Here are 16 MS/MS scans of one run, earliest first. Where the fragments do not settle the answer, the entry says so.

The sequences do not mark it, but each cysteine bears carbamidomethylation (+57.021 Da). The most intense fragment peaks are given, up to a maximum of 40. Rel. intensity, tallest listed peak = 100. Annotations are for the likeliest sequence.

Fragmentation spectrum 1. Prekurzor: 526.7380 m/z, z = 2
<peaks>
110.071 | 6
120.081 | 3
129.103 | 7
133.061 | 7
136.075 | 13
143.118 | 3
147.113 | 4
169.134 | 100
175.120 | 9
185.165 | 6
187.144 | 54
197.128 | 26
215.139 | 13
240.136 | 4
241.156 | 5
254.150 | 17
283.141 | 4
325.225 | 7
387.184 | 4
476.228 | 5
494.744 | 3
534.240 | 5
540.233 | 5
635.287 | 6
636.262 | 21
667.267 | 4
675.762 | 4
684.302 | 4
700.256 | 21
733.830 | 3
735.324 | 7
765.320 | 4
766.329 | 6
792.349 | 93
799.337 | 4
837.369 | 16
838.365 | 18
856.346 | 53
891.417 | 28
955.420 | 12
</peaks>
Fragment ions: 175.12 is y1, 540.23 is y4, 700.26 is y5, 799.34 is y6, 856.35 is y7, 955.42 is y8, 197.13 is b2, 254.15 is b3, 476.23 is y4-CH4SO, 636.26 is y5-CH4SO, 792.35 is y7-CH4SO, 891.42 is y8-CH4SO, 169.13 is a2
Peptide: PVGVCSM(+15.99)MR
Chance of being right: 0.50
Other candidates: PVGVCSMM(+15.99)R (0.45)
Observed mass: 1051.461 Da

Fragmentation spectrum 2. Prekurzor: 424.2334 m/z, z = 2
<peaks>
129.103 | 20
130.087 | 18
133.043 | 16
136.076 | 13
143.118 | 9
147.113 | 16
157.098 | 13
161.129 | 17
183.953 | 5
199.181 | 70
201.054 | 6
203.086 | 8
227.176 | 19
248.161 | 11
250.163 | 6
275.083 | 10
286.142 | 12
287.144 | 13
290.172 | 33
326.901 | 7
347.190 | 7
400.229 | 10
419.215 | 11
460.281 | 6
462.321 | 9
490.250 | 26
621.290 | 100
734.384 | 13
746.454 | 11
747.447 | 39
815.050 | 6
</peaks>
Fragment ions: 147.11 is y1, 290.17 is y2, 419.22 is y3, 490.25 is y4, 621.29 is y5, 734.38 is y6, 227.18 is b2, 129.10 is y1-H2O, 130.09 is y1-NH3, 199.18 is a2, 203.09 is MA internal
Peptide: LIMAEE(+14.02)K
Chance of being right: 0.90
Chemical formula: C37H66N8O12S
Observed mass: 846.452 Da

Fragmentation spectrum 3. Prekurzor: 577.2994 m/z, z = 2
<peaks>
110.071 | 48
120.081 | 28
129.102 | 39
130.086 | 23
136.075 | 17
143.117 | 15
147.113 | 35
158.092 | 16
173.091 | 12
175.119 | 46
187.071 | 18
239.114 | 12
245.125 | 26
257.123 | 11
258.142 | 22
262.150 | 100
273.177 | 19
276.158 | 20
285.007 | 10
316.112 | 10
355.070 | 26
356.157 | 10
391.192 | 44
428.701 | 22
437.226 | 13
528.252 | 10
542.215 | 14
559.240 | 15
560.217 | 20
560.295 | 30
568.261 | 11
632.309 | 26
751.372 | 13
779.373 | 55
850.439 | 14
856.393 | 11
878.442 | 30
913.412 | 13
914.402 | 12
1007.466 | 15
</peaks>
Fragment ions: 147.11 is y1, 276.16 is y2, 632.31 is b6, 779.37 is b7, 878.44 is b8, 129.10 is y1-H2O, 130.09 is y1-NH3, 258.14 is y2-H2O, 120.08 is Imm-F
Peptide: K(+14.02)EGMTAFVEK
Chance of being right: 0.30
Other candidates: KE(+14.02)GMTAFVEK (0.10); something unlisted (0.60)
Observed mass: 1152.584 Da

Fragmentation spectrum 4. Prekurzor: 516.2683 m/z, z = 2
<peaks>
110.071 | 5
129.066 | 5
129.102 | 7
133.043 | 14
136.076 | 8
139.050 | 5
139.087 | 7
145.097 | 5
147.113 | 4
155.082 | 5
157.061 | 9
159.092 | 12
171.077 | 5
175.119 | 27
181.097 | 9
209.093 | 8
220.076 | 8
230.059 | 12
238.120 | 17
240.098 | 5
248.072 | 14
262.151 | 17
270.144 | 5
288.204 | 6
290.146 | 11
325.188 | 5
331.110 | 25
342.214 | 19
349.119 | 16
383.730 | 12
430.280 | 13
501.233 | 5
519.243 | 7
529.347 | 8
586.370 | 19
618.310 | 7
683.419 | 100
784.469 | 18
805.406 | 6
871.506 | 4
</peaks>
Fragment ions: 175.12 is y1, 430.28 is y4, 529.35 is y5, 586.37 is y6, 683.42 is y7, 342.21 is y7²⁺, 784.47 is y8, 871.51 is y9, 248.07 is b2, 349.12 is b3, 383.73 is y8-H2O²⁺, 230.06 is b2-H2O, 331.11 is b3-H2O, 133.04 is a1, 220.08 is a2, 155.08 is PG internal, 325.19 is PGVA internal
Peptide: CSTPGVALAR
Chance of being right: 0.99
Chemical formula: C42H74N14O14S
Observed mass: 1030.522 Da

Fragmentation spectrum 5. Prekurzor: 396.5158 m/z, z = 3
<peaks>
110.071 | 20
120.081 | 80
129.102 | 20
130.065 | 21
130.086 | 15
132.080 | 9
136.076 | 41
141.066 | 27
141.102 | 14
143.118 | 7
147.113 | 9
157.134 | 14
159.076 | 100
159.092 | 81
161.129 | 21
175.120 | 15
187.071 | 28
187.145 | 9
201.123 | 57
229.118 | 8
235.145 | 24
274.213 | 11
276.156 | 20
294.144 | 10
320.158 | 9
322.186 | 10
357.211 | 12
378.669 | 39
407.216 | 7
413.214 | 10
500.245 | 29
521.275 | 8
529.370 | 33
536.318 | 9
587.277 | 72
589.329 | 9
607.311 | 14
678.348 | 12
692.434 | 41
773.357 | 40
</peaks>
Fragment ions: none made
Peptide: unassigned
Observed mass: 1186.526 Da

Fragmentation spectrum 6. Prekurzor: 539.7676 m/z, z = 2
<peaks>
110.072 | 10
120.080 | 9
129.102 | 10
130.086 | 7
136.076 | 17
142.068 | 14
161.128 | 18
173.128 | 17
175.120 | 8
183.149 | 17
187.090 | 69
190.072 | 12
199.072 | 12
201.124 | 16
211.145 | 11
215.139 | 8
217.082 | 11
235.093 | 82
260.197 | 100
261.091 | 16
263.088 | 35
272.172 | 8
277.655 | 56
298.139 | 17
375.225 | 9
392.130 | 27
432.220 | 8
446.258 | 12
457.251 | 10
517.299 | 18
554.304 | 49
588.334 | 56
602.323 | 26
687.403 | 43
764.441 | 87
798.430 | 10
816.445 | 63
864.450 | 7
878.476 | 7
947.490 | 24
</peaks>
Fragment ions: none made
Peptide: unidentified
Observed mass: 1077.521 Da

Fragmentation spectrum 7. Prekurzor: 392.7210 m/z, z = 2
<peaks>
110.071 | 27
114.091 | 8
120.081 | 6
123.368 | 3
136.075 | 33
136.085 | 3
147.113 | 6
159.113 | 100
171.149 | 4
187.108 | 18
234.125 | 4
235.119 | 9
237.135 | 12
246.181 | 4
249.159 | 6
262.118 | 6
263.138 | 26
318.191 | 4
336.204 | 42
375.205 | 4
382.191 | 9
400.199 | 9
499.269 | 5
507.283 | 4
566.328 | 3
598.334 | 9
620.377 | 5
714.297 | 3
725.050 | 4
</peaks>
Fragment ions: 263.14 is y2, 400.20 is y3, 499.27 is y4, 598.33 is y5, 187.11 is b2, 159.11 is a2, 235.12 is HP internal, 237.14 is VH internal, 336.20 is VVH internal, 110.07 is Imm-H, 120.08 is Imm-F
Peptide: SVVVHPF
Chance of being right: 0.95
Chemical formula: C38H57N9O9
Observed mass: 783.427 Da

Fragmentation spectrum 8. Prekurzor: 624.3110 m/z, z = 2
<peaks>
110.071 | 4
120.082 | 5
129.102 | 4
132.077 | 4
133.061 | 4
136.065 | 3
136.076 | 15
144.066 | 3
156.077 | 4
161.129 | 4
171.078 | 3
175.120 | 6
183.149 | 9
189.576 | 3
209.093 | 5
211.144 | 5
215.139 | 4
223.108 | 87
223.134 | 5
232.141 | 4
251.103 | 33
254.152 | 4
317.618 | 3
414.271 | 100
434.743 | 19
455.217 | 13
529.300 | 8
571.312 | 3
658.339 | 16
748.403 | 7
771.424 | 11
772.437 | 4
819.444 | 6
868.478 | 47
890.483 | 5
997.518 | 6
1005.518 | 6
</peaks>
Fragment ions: none made
Peptide: unknown
Observed mass: 1246.607 Da

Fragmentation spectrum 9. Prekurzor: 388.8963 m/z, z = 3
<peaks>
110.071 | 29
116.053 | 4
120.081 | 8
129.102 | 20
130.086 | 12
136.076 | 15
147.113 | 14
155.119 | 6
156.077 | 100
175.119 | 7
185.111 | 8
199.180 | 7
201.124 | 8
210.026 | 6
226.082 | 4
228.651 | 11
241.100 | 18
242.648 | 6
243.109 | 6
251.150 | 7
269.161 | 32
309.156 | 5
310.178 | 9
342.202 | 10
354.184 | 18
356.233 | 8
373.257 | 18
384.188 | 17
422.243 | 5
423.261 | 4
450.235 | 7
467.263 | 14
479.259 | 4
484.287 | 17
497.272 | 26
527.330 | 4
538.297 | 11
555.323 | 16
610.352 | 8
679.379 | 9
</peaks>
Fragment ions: 156.08 is y1, 269.16 is y2, 384.19 is y3, 497.27 is y4, 610.35 is y5, 356.23 is b3, 484.29 is b4, 242.65 is b4²⁺, 555.32 is b5, 251.15 is y2-H2O, 479.26 is y4-H2O, 467.26 is b4-NH3, 538.30 is b5-NH3, 527.33 is a5, 243.11 is NQ internal, 342.20 is LLD internal, 110.07 is Imm-H
Peptide: KLNQALLDLH
Chance of being right: 0.99
Chemical formula: C52H89N15O15
Observed mass: 1163.667 Da

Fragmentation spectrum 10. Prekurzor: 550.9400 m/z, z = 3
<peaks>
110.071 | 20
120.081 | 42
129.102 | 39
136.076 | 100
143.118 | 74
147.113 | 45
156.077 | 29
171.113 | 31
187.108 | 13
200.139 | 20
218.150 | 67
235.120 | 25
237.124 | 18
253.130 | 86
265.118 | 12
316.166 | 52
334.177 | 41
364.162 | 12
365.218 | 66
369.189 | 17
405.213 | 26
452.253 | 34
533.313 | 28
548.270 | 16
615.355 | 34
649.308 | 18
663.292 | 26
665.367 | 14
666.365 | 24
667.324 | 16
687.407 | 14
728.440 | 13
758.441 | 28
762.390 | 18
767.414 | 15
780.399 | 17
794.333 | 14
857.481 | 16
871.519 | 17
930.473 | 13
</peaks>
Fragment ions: none made
Peptide: no peptide assigned
Observed mass: 1649.798 Da

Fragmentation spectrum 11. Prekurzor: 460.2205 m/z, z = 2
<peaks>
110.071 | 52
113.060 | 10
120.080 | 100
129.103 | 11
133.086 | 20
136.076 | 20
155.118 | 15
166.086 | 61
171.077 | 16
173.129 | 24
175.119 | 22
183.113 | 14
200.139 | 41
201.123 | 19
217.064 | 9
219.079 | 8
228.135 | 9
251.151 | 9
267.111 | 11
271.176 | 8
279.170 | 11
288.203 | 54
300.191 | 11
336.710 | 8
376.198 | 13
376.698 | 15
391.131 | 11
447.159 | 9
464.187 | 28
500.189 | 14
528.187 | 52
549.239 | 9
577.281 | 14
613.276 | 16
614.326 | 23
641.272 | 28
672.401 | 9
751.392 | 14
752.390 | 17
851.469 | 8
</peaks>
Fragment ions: 166.09 is y1, 279.17 is y2, 391.13 is b3, 528.19 is b4, 641.27 is b5, 464.19 is b4-CH4SO, 500.19 is a4, 613.28 is a5, 110.07 is Imm-H, 120.08 is Imm-F
Peptide: M(+15.99)NEHLLF
Chance of being right: 0.95
Chemical formula: C41H62N10O12S
Observed mass: 918.426 Da

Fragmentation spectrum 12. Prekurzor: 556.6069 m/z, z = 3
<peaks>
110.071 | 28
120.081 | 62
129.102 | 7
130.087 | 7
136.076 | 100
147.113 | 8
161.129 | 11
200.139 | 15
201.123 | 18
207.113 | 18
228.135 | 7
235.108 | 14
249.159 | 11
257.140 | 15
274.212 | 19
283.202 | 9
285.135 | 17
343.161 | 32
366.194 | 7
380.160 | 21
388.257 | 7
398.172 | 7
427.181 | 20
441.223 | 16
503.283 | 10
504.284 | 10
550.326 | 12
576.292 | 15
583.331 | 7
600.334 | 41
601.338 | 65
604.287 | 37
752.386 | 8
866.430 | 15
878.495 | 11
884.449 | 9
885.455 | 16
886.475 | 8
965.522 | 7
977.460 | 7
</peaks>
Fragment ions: 147.11 is y1, 550.33 is y4, 752.39 is y6, 866.43 is y7, 285.14 is b2, 441.22 is b4, 604.29 is b5, 129.10 is y1-H2O, 130.09 is y1-NH3, 366.19 is b3-H2O, 257.14 is a2, 576.29 is a5, 110.07 is Imm-H, 120.08 is Imm-F, 136.08 is Imm-Y
Peptide: HFVGYPTNSDFE(+14.02)LK
Chance of being right: 0.45
Other candidates: something unlisted (0.55)
Observed mass: 1666.799 Da

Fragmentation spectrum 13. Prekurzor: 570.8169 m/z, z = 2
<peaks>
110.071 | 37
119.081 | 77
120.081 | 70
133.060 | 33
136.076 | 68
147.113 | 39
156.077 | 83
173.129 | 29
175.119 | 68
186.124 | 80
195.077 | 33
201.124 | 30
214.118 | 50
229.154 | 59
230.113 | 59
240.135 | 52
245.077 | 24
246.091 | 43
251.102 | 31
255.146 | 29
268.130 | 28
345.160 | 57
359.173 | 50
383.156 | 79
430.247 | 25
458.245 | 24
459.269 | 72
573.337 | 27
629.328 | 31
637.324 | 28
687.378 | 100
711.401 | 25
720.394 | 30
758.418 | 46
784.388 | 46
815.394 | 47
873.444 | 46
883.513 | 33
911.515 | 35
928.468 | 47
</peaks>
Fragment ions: 156.08 is y1, 711.40 is y6, 911.52 is y8, 230.11 is b2, 110.07 is Imm-H
Peptide: TQSIEVLTLH
Chance of being right: 0.45
Other candidates: something unlisted (0.55)
Observed mass: 1139.619 Da

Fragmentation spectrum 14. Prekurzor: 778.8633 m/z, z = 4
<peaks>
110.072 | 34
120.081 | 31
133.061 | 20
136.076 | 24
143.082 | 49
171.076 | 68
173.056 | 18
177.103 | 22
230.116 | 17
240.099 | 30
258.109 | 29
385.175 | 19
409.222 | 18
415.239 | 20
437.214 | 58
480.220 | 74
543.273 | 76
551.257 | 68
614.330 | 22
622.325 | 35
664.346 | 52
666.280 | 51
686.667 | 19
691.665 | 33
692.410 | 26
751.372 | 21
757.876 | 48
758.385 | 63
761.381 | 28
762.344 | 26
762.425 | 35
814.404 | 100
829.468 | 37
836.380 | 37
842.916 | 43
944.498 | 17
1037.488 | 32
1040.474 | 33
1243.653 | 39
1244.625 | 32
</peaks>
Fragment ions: 692.41 is y6, 829.47 is y7, 415.24 is y7²⁺, 944.50 is y8, 1243.65 is y11, 622.33 is y11²⁺, 757.88 is y14²⁺, 814.40 is y15²⁺, 543.27 is y15³⁺, 842.92 is y16²⁺, 691.67 is y20³⁺, 1040.47 is b11, 664.35 is y12-NH3²⁺, 177.10 is a2, 143.08 is P(+15.99)G-CO internal, 171.08 is P(+15.99)G internal, 173.06 is DG internal, 240.10 is P(+15.99)GS-H2O internal, 258.11 is P(+15.99)GS internal, 385.18 is P(+15.99)P(+15.99)GT internal, 110.07 is Imm-H, 120.08 is Imm-F, 758.39 is y14²⁺+i
Peptide: GFP(+15.99)GPP(+15.99)GP(+15.99)DGLP(+15.99)GSMGP(+15.99)P(+15.99)GTP(+15.99)SVDHGFLVTR
Chance of being right: 0.15
Other candidates: GFP(+15.99)GP(+15.99)P(+15.99)GPDGLP(+15.99)GSMGP(+15.99)P(+15.99)GTP(+15.99)SVDHGFLVTR (0.15); something unlisted (0.70)
Observed mass: 3111.424 Da

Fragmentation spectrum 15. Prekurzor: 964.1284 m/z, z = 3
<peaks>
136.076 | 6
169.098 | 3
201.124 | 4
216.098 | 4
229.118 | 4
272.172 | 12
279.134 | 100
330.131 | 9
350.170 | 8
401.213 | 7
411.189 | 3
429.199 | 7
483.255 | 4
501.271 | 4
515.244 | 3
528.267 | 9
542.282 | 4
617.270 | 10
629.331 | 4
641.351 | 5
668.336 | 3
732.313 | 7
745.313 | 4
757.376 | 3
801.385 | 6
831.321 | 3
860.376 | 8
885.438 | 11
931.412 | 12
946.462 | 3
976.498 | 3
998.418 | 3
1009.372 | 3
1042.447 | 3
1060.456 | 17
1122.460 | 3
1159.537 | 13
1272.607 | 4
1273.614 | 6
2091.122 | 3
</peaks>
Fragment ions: 272.17 is y2, 401.21 is y3, 732.31 is y6, 860.38 is y7, 931.41 is y8, 1060.46 is y9, 1159.54 is y10, 1272.61 is y11, 501.27 is b5, 629.33 is b6, 757.38 is b8, 885.44 is b9, 1042.45 is y9-H2O, 483.26 is b5-H2O, 668.34 is b7-H2O, 136.08 is Imm-Y, 1273.61 is y11+i
Peptide: TAQSLQGAQPGDTYTVLVEAQDTDEPR
Chance of being right: 0.90
Chemical formula: C121H192N34O48
Observed mass: 2889.363 Da

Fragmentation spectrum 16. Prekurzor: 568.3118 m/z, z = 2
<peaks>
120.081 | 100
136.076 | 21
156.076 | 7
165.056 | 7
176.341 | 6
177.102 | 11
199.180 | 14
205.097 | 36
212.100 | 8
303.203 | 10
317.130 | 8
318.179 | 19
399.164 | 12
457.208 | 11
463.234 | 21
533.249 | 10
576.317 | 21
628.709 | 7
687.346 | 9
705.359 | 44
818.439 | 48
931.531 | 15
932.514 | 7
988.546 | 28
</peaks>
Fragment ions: 303.20 is y3, 463.23 is y4, 576.32 is y5, 705.36 is y6, 818.44 is y7, 931.53 is y8, 988.55 is y9, 205.10 is b2, 318.18 is b3, 687.35 is y6-H2O, 177.10 is a2, 317.13 is CGV internal, 120.08 is Imm-F
Peptide: FGLLEICGVK
Chance of being right: 0.99
Chemical formula: C52H86N12O14S
Observed mass: 1134.609 Da

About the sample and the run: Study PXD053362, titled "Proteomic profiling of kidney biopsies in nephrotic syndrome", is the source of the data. Source species: Homo sapiens. Kidney biopsies from children and adults with idiopathic nephrotic syndrome, classified as minimal change disease or focal segmental glomerulosclerosis across three age groups, were laser-microdissected into glomeruli and tubulointerstitium and analysed by label-free proteomics. The aim was to find proteomic patterns related to histological pattern and age. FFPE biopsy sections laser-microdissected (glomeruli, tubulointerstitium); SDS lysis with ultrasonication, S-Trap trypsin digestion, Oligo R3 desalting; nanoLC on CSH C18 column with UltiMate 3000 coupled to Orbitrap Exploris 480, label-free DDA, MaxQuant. Recorded for this sample: material: laser-microdissected kidney biopsy tissue (FFPE); clinical group: idiopathic nephrotic syndrome. Protease for the digest: trypsin. MS2 spectra: HCD, acquired on Orbitrap Exploris 480.